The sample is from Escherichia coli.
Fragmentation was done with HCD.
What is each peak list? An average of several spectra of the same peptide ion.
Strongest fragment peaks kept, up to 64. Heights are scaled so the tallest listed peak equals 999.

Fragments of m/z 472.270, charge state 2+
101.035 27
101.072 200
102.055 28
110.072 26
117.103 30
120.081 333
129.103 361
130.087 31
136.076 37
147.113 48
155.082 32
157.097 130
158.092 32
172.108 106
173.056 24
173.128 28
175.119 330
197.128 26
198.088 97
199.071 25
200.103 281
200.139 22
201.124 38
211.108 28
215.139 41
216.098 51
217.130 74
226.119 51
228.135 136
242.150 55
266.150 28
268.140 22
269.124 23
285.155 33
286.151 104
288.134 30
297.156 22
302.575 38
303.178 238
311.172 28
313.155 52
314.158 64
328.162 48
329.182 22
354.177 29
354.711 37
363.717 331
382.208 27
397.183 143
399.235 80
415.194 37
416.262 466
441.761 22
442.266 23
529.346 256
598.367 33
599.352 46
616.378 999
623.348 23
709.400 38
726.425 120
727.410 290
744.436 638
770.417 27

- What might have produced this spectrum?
  [Carbamyl]-GVQSILQR
How sure: firm, 99%
Other possibilities: none found

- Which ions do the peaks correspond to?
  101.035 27 b1
101.072 200 imm. Q
102.055 28 n/a
110.072 26 n/a
117.103 30 n/a
120.081 333 n/a
129.103 361 n/a
130.087 31 n/a
136.076 37 n/a
147.113 48 n/a
155.082 32 n/a
157.097 130 n/a
158.092 32 y1-17
172.108 106 a2
173.056 24 n/a
173.128 28 int SI-28
175.119 330 y1
197.128 26 n/a
198.088 97 int QS-18
199.071 25 n/a
200.103 281 b2
200.139 22 int VQ-28
201.124 38 int SI
211.108 28 n/a
215.139 41 n/a
216.098 51 int QS
217.130 74 n/a
226.119 51 n/a
228.135 136 int VQ
242.150 55 int LQ
266.150 28 n/a
268.140 22 n/a
269.124 23 n/a
285.155 33 n/a
286.151 104 y2-17
288.134 30 n/a
297.156 22 n/a
302.575 38 n/a
303.178 238 y2
311.172 28 int QSI-18
313.155 52 n/a
314.158 64 n/a
328.162 48 b3
329.182 22 int QSI
354.177 29 n/a
354.711 37 n/a
363.717 331 y6-18^2
382.208 27 n/a
397.183 143 b4-18
399.235 80 y3-17
415.194 37 b4
416.262 466 y3
441.761 22 n/a
442.266 23 int QSIL
529.346 256 y4
598.367 33 y5-18
599.352 46 y5-17
616.378 999 y5
623.348 23 b6-18
709.400 38 n/a
726.425 120 y6-18
727.410 290 y6-17
744.436 638 y6
770.417 27 n/a

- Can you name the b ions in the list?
  b1, b2, b3 and b4.

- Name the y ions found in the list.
  y1, y2, y3, y4, y5 and y6.

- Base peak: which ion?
  m/z 616.378: y5, the last 5 residues (SILQR), charge 1+.

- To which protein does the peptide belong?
  ATP synthase subunit beta (atpD, P0ABB4), residues 360 to 367.